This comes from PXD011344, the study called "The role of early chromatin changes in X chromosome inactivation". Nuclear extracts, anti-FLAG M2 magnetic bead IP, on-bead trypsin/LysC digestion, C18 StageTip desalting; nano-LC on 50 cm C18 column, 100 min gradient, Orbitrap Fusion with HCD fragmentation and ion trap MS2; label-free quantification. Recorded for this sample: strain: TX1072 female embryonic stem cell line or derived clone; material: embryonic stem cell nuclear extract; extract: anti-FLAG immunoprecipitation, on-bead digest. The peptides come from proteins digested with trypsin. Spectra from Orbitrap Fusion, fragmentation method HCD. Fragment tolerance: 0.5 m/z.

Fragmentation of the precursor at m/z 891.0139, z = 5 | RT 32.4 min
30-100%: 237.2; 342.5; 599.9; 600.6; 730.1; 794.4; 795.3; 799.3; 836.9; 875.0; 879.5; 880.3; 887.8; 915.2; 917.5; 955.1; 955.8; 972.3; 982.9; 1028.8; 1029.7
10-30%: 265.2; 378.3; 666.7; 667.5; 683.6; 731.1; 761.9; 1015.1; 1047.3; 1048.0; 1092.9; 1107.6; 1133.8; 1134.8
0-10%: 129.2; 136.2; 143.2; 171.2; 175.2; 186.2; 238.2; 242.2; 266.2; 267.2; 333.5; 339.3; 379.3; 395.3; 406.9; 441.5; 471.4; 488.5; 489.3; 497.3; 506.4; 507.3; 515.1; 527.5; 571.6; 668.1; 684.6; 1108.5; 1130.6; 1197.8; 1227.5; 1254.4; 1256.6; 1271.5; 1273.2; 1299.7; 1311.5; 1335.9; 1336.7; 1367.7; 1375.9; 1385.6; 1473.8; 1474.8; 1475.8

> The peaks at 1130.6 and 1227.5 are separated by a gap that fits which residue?
Observed difference: 96.9. Matching residue: proline (P). Residue mass: 97.1.

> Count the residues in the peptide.
Number of residues: 40.

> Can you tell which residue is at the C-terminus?
Residue: arginine (R).

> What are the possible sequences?
TYLQQHEETPASHEKEGYHQLNAGIEGCCSGIQEPPRASR, probability 99%

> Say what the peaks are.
[(136.2, "imm(Y)"), (175.2, "y1+"), (237.2, "a2+"), (265.2, "b2+"), (342.5, "y6++"), (378.3, "b3+"), (379.3, "b3+ isotope"), (406.9, "y7++"), (506.4, "b4+"), (527.5, "y9++"), (683.6, "y6+"), (684.6, "y6+ isotope"), (761.9, "b13++"), (795.3, "y15++ or y7-NH3+"), (917.5, "b24+++"), (955.1, "b16++ or b25+++"), (1130.6, "b9+"), (1133.8, "b19++ or b31+++"), (1227.5, "b10+"), (1254.4, "b21++"), (1336.7, "y25++"), (1367.7, "b12-H2O+"), (1385.6, "b12+")]